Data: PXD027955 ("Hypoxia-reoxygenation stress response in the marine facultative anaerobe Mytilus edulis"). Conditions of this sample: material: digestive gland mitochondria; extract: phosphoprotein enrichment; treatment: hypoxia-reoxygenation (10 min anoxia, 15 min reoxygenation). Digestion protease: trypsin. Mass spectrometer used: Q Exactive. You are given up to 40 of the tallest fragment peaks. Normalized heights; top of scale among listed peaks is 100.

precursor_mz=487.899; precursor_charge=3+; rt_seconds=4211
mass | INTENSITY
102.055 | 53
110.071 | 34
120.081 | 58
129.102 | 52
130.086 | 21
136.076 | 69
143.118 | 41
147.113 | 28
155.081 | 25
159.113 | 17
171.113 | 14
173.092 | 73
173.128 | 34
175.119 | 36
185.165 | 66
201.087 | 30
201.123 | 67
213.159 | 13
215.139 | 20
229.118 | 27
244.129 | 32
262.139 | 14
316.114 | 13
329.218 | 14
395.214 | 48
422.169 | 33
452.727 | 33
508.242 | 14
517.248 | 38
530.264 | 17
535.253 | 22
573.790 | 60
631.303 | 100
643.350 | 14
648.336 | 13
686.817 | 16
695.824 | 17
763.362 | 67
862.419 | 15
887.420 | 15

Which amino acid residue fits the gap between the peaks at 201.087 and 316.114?
Difference 115.027, in line with aspartate (D) (residue mass 115.027).

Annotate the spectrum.
175.119 = y1; 395.214 = y6^2; 452.727 = y7^2; 517.248 = y8^2; 573.790 = y9^2; 631.303 = y10^2; 695.824 = y11^2; 201.087 = b2; 316.114 = b3; 530.264 = y4-17; 643.350 = y5-17; 887.420 = y7-17; 508.242 = y8-18^2; 686.817 = y11-18^2; 173.092 = a2; 102.055 = imm. E

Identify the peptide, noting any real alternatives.
AEDLEDELSRER, very high

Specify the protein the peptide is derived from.
Formin-like protein 1,Formin-like protein 2,Formin-like protein,Formin-like protein 3 (MEDL_46548, A0A8S3TRM0), residues 470 to 481.

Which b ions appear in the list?
b2 and b3.

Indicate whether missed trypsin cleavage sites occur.
Yes: after R10 (1 in all).